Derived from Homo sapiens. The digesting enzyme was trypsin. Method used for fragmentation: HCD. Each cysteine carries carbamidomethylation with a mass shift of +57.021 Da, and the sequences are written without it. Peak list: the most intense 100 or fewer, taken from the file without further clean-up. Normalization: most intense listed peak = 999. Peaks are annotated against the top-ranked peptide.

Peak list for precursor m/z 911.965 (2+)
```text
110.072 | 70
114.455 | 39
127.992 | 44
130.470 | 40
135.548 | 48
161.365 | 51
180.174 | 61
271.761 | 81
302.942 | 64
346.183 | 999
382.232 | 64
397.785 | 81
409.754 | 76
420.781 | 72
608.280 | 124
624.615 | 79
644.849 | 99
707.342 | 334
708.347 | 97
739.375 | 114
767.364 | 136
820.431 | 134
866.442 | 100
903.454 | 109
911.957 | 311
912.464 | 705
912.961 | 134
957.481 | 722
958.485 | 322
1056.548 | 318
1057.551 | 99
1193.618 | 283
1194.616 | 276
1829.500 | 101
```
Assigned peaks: 346.183: y3 | 608.280: y5 | 707.342: y6 | 820.431: y7 | 957.481: y8 | 1056.548: y9 | 1193.618: y10 | 767.364: b7 | 866.442: b8 | 739.375: b13++ | 644.849: y11-H2O++ | 903.454: precursor-NH3++ | 911.957: precursor++ | 110.072: Imm-H | 708.347: y6 13C | 958.485: y8 13C | 1057.551: y9 13C | 1194.616: y10 13C
Interpretation: ASQTELHVHIVFDGNR
Confidence: 90%
Modifications: none
Calculated mass: 1821.9122 Da
Intensity explained: 73%
Source protein: Integrin beta-1-binding protein 2 (ITGB1BP2, Q9UKP3)
Protein's organism: Homo sapiens
Observed mass: 1821.915 Da
Stretches of unproven order: A1-L6, F12-D13, G14-R16